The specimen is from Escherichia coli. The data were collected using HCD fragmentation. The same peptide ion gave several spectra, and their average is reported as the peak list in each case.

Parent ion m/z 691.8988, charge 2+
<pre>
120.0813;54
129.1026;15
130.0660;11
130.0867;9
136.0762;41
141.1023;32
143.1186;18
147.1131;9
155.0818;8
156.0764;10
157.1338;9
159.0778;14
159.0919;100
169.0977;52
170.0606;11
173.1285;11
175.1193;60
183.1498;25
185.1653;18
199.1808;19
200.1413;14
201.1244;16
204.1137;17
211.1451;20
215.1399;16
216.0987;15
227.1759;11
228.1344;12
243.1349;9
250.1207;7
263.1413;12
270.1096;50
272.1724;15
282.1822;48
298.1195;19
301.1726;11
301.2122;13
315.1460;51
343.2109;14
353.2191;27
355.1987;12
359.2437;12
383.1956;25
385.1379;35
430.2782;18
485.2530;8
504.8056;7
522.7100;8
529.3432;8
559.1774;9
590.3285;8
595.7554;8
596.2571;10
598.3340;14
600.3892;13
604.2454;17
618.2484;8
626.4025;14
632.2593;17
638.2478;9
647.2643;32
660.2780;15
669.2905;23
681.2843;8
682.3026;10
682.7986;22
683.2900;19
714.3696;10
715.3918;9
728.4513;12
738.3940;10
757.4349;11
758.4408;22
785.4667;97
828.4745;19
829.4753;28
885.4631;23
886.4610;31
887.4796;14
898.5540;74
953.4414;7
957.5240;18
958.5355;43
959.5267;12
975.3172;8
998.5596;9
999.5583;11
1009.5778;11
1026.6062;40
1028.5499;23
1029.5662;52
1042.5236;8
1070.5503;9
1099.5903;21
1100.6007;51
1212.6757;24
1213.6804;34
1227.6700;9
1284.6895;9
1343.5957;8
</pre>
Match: AVWQLGQAVALAR
Assignment confidence: almost certain
Modified residues: none; Calculated mass: 1381.7830 Da; Matched intensity: 26%; Protein match: Membrane-bound lytic murein transglycosylase B (mltB, P41052); Protein's organism: Escherichia coli
Fragment annotation: 143.1186 a2, 159.0919 immonium W, 175.1193 y1, 359.2437 y3, 430.2782 y4, 485.2530 b4, 529.3432 y5, 598.3340 b5, 600.3892 y6, 728.4513 y7, 785.4667 y8, 898.5540 y9, 1009.5778 y10-NH3, 1026.6062 y10, 1212.6757 y11, 1213.6804 y11 isotope